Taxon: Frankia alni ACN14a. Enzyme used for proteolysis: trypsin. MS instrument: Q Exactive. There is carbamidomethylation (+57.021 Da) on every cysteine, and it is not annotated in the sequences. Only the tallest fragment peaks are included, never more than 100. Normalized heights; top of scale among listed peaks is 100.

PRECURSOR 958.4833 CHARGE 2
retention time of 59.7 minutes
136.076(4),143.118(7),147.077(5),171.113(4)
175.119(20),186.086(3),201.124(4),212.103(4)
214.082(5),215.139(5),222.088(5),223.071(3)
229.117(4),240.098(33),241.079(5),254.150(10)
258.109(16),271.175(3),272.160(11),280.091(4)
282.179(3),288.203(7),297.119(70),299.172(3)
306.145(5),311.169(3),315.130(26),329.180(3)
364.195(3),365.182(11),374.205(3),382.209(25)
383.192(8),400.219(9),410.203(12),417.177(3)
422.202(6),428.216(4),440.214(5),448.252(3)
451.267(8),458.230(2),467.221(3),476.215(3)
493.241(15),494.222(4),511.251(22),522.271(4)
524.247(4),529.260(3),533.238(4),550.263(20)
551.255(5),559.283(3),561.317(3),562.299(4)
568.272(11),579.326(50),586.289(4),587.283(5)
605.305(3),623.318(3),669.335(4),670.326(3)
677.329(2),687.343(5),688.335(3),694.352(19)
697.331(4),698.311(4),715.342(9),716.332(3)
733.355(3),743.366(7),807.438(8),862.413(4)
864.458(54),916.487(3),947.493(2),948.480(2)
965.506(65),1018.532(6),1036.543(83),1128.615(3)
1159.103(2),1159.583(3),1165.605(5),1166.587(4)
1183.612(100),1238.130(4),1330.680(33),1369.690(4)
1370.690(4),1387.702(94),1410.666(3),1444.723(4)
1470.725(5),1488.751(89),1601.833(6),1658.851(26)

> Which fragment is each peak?
| m/z | ion |
|---|---|
| 175.12 | y1 +R |
| 288.20 | y2 +L |
| 451.27 | y3 +Y |
| 579.33 | y4 +Q |
| 694.35 | y5 +D |
| 807.44 | y6 +L |
| 864.46 | y7 +G |
| 965.51 | y8 +T |
| 1036.54 | y9 +A |
| 1183.61 | y10 +F |
| 1330.68 | y11 +F |
| 1387.70 | y12 +G |
| 1488.75 | y13 +T |
| 1601.83 | y14 +L |
| 1658.85 | y15 +G |
| 258.11 | b2 +EQ |
| 315.13 | b3 +G |
| 428.22 | b4 +L |
| 529.26 | b5 +T |
| 586.29 | b6 +G |
| 733.36 | b7 +F |
| 271.18 | y2-NH3 |
| 561.32 | y4-H2O |
| 562.30 | y4-NH3 |
| 677.33 | y5-NH3 |
| 947.49 | y8-H2O |
| 948.48 | y8-NH3 |
| 1018.53 | y9-H2O |
| 1165.61 | y10-H2O |
| 1166.59 | y10-NH3 |
| 1369.69 | y12-H2O |
| 240.10 | b2-H2O |
| 241.08 | b2-NH3 |
| 297.12 | b3-H2O |
| 410.20 | b4-H2O |
| 511.25 | b5-H2O |
| 568.27 | b6-H2O |
| 715.34 | b7-H2O |
| 716.33 | b7-NH3 |
| 862.41 | b8-H2O |
| 400.22 | a4 |
| 143.12 | internal-GL-CO |
| 171.11 | internal-GL |
| 186.09 | internal-QG |
| 201.12 | internal-LD-CO |
| 215.14 | internal-LT |
| 229.12 | internal-LD |
| 254.15 | internal-GLT-H2O |
| 272.16 | internal-GLT |
| 299.17 | internal-QGL |
| 306.15 | internal-TGF |
| 329.18 | internal-GLTG |
| 136.08 | Y immonium |
| 1370.69 | y12-H2O isotope |

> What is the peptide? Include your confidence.
EQGLTGFFATGLDQYLR
Certainty: very strong